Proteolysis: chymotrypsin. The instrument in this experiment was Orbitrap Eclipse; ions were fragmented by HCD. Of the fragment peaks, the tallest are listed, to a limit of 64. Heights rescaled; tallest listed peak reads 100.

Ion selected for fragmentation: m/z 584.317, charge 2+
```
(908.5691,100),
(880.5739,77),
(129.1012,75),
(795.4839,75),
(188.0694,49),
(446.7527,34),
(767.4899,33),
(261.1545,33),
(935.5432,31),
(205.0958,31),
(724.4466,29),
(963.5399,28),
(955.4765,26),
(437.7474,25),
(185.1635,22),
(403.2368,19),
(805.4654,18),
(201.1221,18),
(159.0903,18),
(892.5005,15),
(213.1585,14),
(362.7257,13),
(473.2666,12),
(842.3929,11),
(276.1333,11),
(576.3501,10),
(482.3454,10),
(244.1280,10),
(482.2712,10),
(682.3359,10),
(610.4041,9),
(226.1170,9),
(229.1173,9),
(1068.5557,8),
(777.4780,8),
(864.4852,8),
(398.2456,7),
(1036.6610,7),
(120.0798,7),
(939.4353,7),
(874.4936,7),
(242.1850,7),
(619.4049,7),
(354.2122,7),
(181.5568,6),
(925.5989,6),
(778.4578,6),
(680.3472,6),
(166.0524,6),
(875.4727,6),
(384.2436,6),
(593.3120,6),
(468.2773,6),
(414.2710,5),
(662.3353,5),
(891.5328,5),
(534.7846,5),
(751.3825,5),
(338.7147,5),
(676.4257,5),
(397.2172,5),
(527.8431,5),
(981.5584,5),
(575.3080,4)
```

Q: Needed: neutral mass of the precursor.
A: 1166.619 Da = 2 × (m/z − 1.00728).

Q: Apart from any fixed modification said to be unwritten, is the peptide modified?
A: Modifications to report: none.

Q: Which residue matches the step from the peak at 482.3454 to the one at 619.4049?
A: The gap is 137.0595, which matches histidine (H), residue mass 137.0589.

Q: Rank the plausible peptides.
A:
1. VLIRHGESAW (prob. 99%)

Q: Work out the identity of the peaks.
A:
y1 205.0958
y2 276.1333
y7 842.3929
y8 955.4765
y9 1068.5557
y9 2+ 534.7846
b2 213.1585
b4 482.3454
b5 619.4049
b6 676.4257
b6 2+ 338.7147
b7 805.4654
b7 2+ 403.2368
b8 892.5005
b8 2+ 446.7527
b9 963.5399
b9 2+ 482.2712
b8-H2O 874.4936
b8-NH3 875.4727
b8-H2O 2+ 437.7474
b9-H2O 2+ 473.2666
a2 185.1635
a9 935.5432
precursor-H2O 2+ 575.3080
imm W 159.0903

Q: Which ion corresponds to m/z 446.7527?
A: You are looking at b8 2+ at m/z 446.7527, which corresponds to the first 8 residues (VLIRHGES), charge 2+.